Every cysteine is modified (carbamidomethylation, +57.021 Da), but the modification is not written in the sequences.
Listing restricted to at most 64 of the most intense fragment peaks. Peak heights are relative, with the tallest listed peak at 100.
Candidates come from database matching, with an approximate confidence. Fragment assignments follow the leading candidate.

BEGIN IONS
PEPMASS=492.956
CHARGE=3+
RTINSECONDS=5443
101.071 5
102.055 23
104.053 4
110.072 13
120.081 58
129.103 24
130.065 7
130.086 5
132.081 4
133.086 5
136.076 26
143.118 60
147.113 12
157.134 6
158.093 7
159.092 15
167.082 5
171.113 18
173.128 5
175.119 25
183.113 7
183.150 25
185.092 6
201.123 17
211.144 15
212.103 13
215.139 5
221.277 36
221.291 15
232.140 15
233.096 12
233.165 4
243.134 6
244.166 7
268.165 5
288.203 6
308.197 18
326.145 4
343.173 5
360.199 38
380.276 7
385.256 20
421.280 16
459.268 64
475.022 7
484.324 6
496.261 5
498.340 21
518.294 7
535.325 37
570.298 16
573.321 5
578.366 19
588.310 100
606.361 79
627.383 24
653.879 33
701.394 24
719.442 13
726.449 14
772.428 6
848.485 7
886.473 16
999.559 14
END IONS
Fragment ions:
Imm-Q: 101.07
Imm-E: 102.06
a2: 143.12
y1-NH3: 158.09
b2: 171.11
y1: 175.12
y2: 232.14
b3: 268.17
int(LPP): 308.20
y3-NH3: 343.17
y3: 360.20
int(LPPI): 421.28
y4: 459.27
int(PPILN): 535.33
y5-H2O: 570.30
y5: 588.31
int(PPILNA): 606.36
y12(2+): 653.88
y6: 701.39
y7: 772.43
y8: 886.47
y9: 999.56
Ranked matches:
* GLPPILNALEVQGR	firm
Intensity explained: 54%; Protein match: ATP synthase F(1) complex subunit beta, mitochondrial (ATP5F1B, P06576); Observed mass: 1475.846 Da; Order taken from the database: G1-L2, P4-I5

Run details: Sample from Homo sapiens. Sample conditions: material: kidney tissue; method: LC-MS/MS, Q Exactive HF. The fragmentation method was HCD.